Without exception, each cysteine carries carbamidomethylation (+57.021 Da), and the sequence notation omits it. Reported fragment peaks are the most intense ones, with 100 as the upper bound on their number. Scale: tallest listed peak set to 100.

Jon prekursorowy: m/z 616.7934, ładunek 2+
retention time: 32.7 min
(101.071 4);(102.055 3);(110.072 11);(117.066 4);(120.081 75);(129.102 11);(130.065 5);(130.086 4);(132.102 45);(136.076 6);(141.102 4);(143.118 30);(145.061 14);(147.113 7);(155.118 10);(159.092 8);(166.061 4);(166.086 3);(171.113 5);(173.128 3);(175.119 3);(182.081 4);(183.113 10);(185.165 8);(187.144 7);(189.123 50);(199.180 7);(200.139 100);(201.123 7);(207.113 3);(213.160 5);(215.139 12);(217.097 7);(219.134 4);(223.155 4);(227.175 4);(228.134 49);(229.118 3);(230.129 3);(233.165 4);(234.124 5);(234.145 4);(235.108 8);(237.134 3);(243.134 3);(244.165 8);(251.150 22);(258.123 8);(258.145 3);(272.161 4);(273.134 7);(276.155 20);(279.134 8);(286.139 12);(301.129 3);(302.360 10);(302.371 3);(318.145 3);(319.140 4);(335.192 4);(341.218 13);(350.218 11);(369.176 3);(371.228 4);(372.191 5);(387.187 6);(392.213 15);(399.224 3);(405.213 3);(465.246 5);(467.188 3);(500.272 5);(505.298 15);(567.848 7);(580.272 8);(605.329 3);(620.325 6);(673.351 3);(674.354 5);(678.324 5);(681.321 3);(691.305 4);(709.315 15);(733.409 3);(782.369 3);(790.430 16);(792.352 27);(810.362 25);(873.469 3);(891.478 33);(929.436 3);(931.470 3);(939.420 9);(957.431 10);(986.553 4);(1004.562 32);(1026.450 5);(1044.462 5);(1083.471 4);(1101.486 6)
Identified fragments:
102.055  immonium E
110.072  immonium H
120.081  immonium F
132.102  y1
171.113  y2-H2O
189.123  y2
223.155  a2
251.150  b2
258.145  y3-H2O
276.155  y3
350.218  b3
405.213  y4-H2O
465.246  b4
467.188  internal-HVDD
580.272  b5
681.321  a6
691.305  b6-H2O
709.315  b6
782.369  a7
792.352  b7-H2O
810.362  b7
929.436  a8
939.420  b8-H2O
957.431  b8
1026.450  b9-H2O
1044.462  b9
1083.471  b10-H2O
1101.486  b10
Plausible peptides:
* LHVDDETFSGL (very strong)
Molecular formula: C54H81N13O20; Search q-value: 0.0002; Stretches of unproven order: L1-H2

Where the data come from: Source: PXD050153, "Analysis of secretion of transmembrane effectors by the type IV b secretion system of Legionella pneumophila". Sampled organism(s): Legionella pneumophila. Digestion of the proteins employed trypsin. The peptide ions were fragmented by HCD; the mass spectrometer was Q Exactive.